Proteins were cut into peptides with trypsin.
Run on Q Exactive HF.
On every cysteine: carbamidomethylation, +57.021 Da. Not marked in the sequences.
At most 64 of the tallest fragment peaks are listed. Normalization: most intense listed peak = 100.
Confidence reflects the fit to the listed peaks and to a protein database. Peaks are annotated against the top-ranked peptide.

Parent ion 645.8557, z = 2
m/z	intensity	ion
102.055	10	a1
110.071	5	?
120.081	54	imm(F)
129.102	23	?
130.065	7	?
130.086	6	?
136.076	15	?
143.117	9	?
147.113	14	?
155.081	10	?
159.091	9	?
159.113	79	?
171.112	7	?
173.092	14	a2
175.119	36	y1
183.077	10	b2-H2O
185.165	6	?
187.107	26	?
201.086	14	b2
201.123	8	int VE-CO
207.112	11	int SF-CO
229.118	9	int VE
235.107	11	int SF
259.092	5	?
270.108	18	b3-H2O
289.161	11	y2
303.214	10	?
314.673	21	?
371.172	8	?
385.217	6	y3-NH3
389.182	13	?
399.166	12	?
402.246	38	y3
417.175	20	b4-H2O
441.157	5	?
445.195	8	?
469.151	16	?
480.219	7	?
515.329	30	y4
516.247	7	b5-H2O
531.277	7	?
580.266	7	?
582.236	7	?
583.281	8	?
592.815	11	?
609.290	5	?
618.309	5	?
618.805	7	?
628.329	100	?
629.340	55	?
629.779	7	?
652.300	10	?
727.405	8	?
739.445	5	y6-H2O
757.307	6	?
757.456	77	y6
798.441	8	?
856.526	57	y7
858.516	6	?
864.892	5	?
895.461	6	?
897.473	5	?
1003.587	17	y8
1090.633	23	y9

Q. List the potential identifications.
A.
1) EASFVELLINR (very strong)

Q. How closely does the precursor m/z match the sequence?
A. Theoretical m/z = 645.8563, thus error = -0.9 ppm.

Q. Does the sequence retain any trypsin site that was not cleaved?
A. The peptide contains none.

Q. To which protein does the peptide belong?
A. Ribose ABC transporter (ATP-binding protein) (BATR1942_15875, A0ABM5M1S4), residues 369 to 379.

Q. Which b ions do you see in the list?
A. b2.